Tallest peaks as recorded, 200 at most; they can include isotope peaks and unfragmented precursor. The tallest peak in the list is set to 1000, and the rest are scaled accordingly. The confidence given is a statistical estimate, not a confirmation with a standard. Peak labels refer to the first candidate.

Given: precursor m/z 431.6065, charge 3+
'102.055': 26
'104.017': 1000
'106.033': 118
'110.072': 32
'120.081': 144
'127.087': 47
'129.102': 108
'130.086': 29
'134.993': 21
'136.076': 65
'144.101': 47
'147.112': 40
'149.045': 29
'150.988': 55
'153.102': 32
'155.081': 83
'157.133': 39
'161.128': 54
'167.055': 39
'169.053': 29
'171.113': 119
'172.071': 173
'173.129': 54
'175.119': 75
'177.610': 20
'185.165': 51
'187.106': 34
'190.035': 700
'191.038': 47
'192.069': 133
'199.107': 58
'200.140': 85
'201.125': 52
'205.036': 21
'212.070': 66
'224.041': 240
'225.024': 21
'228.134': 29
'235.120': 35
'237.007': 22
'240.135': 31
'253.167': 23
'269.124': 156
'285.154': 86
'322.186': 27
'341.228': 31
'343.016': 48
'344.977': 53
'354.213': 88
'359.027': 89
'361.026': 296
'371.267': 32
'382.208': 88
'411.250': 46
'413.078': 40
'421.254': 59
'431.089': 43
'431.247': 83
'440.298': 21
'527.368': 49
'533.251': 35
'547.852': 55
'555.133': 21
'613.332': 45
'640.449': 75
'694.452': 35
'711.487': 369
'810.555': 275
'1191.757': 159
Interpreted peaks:
147.112,y1 +K
527.368,y4 +R[Methyl]PL
640.449,y5 +I
711.487,y6 +A
810.555,y7 +V
547.852,y10 2+ +GNI
1191.757,y11 +P
199.107,b2 +TP
129.102,y1-H2O
130.086,y1-NH3
171.113,a2
228.134,a3
269.124,int. PGN
285.154,int. GNI
382.208,int. PGNI
Leading candidate: TPGNIVAIR[Methyl]PLK
ID confidence: 65%
Observed mass: 1291.798 Da

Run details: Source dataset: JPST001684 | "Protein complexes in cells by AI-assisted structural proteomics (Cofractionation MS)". Sample from Bacillus subtilis subsp. subtilis str. 168. Sample details: strain: 168. The digesting enzyme was trypsin. The instrument used was Q Exactive.